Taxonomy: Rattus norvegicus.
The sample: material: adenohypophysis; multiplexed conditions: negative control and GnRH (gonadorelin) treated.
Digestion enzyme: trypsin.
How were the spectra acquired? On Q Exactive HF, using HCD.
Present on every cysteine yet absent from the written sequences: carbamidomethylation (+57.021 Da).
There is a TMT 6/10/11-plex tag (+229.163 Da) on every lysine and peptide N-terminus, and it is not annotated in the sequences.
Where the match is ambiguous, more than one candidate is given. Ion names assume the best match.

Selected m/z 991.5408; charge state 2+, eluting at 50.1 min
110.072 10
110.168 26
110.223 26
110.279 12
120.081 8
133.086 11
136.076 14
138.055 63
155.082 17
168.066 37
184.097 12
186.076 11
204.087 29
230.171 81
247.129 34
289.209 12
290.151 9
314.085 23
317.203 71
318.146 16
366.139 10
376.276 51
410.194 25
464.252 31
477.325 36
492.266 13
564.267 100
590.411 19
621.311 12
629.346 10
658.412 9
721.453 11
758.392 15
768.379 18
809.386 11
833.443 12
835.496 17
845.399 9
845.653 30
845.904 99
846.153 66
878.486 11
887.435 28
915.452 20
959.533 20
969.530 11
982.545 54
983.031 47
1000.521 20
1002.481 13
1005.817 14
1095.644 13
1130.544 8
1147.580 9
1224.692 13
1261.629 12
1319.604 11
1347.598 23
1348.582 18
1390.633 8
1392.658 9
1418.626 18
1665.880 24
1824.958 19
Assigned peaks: immonium F 120.081; intact tag 230.171; a1 289.209; b1 317.203; y1 376.276; y2 477.325; y3 590.411; b4 629.346; y4 721.453; b5 758.392; y12++ 833.443; y5 835.496; b6 887.435; prec-NH3++ 983.031; b7 1000.521; y7 1095.644; b8 1147.580; y8 1224.692; b9 1261.629; b10 1392.658; y12 1665.880
Hits:
1) SPNTEEIFNMLTK | 0.99
PTMs: only the fixed ones; Elemental formula: C82[13C]8H146N18[15N]2O27S; Precursor error: +3.8 ppm; Explained intensity: 33%; Bonds covered: 10 of 12; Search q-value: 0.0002; Observed mass: 1981.067 Da; Order not fixed by the main ion series: P2-T4